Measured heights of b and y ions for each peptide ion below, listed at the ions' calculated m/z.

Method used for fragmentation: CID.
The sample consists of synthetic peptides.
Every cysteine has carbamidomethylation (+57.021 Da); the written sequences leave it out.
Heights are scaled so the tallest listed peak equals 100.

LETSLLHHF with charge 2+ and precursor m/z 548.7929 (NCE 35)
166.09	16	y1
243.13	19	b2
277.15	10	y4²⁺
303.15	12	y2
333.69	3	y5²⁺
344.18	11	b3
377.21	4	y6²⁺
427.73	42	y7²⁺
431.21	17	b4
440.20	37	y3
466.25	100	b8²⁺
492.25	13	y8²⁺
553.29	1	y4
657.38	4	b6
666.37	12	y5
753.40	12	y6
794.44	3	b7
854.45	50	y7
931.50	22	b8
983.49	2	y8

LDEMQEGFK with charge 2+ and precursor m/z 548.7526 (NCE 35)
229.12	37	b2
294.18	6	y2
304.66	1	y5²⁺
351.20	20	y3
358.16	20	b3
370.18	1	y6²⁺
434.70	7	y7²⁺
480.25	25	y4
489.20	10	b4
492.21	5	y8²⁺
608.30	39	y5
617.26	6	b5
739.34	46	y6
746.30	7	b6
803.32	3	b7
868.39	100	y7
950.39	9	b8
983.41	26	y8

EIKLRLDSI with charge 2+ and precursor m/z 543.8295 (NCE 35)
219.13	15	y2
243.13	2	b2
302.18	1	y5²⁺
334.16	1	y3
371.23	2	b3
377.25	1	b6²⁺
422.77	60	y7²⁺
434.77	30	b7²⁺
447.24	1	y4
478.28	45	b8²⁺
479.31	100	y8²⁺
484.31	6	b4
603.35	21	y5
640.41	3	b5
716.43	37	y6
753.50	3	b6
844.53	18	y7
868.53	6	b7
955.56	3	b8
957.61	1	y8

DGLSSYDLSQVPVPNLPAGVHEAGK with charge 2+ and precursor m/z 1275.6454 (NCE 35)
373.17	1	b4
404.21	1	y4
460.20	1	b5
541.27	4	y5
595.32	1	y12²⁺
623.27	1	b6
640.34	1	y6
693.38	1	y14²⁺
697.36	3	y7
738.29	4	b7
742.91	1	y15²⁺
768.40	1	y8
850.46	1	y17²⁺
851.38	5	b8
865.45	25	y9
907.00	2	y18²⁺
938.41	4	b9
978.54	6	y10
1066.47	6	b10
1092.58	2	y11
1138.56	2	b22²⁺
1165.54	35	b11
1174.08	3	b23²⁺
1189.62	82	y23²⁺
1189.63	82	y12
1262.59	1	b12
1288.70	2	y13
1361.66	9	b13
1385.75	100	y14
1458.71	1	b14
1484.82	12	y15
1572.75	1	b15
1612.88	1	y16
1685.84	4	b16
1699.91	7	y17
1782.89	1	b17
1813.00	3	y18
1853.93	1	b18
1910.95	1	b19
1928.02	1	y19

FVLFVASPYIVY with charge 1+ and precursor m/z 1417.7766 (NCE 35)
507.30	2	b4
606.36	3	b5
654.35	14	y5
677.40	5	b6
741.38	8	y6
764.43	11	b7
812.42	5	y7
861.49	1	b8
911.49	2	y8
1024.55	13	b9
1058.56	5	y9
1137.63	72	b10
1171.64	2	y10
1236.70	100	b11
1270.71	1	y11

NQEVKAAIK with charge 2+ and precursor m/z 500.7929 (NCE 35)
147.11	7	y1
243.11	29	b2
260.20	8	y2
265.69	1	y5²⁺
300.16	1	b5²⁺
315.22	1	y6²⁺
331.23	9	y3
335.68	1	b6²⁺
371.20	4	b7²⁺
372.15	23	b3
379.74	2	y7²⁺
402.27	25	y4
427.74	9	b8²⁺
443.77	25	y8²⁺
471.22	14	b4
530.37	26	y5
599.31	1	b5
629.43	46	y6
670.35	5	b6
741.39	16	b7
758.48	100	y7
854.47	29	b8
886.54	1	y8

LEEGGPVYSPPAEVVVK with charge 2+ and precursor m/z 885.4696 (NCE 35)
345.25	3	y3
372.18	2	b3
419.76	1	y8²⁺
429.20	1	b4
444.32	2	y4
463.27	1	y9²⁺
486.22	3	b5
544.80	1	y10²⁺
573.36	2	y5
583.27	1	b6
594.34	1	y11²⁺
642.86	14	y12²⁺
644.40	2	y6
671.37	4	y13²⁺
682.34	18	b7
699.89	2	y14²⁺
741.45	4	y7
764.41	18	y15²⁺
828.93	4	y16²⁺
838.50	93	y8
845.40	38	b8
925.54	100	y9
932.44	28	b9
1029.49	1	b10
1088.60	68	y10
1126.54	1	b11
1187.67	2	y11
1197.58	1	b12
1284.72	25	y12
1326.62	3	b13
1341.74	5	y13
1398.76	6	y14
1425.69	6	b14
1524.76	4	b15
1527.81	1	y15
1623.83	4	b16
1656.85	1	y16

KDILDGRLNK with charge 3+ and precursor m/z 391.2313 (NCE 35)
131.08	1	y2²⁺
147.11	3	y1
179.11	1	b3²⁺
235.65	1	b4²⁺
244.13	2	b2
261.16	1	y2
265.67	1	y4²⁺
293.17	1	b5²⁺
294.18	100	y5²⁺
351.70	10	y6²⁺
357.21	3	b3
399.73	2	b7²⁺
408.24	15	y7²⁺
456.27	2	b8²⁺
464.78	15	y8²⁺
470.30	2	b4
513.29	23	b9²⁺
522.30	73	y9²⁺
530.34	1	y4
585.32	16	b5
587.36	4	y5
642.35	1	b6
702.39	9	y6
798.45	1	b7
815.47	3	y7

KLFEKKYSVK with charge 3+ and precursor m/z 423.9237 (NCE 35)
147.11	7	y1
195.13	1	b3²⁺
242.19	2	b2
246.18	1	y2
312.69	19	y5²⁺
323.70	1	b5²⁺
333.21	3	y3
376.74	100	y6²⁺
387.75	10	b6²⁺
389.25	2	b3
469.28	2	b7²⁺
496.28	18	y4
512.79	2	b8²⁺
514.79	51	y8²⁺
518.30	19	b4
562.33	61	b9²⁺
571.33	81	y9²⁺
624.37	9	y5
646.39	8	b5
752.47	1	y6
774.49	1	b6
881.51	1	y7
937.55	1	b7
1028.58	1	y8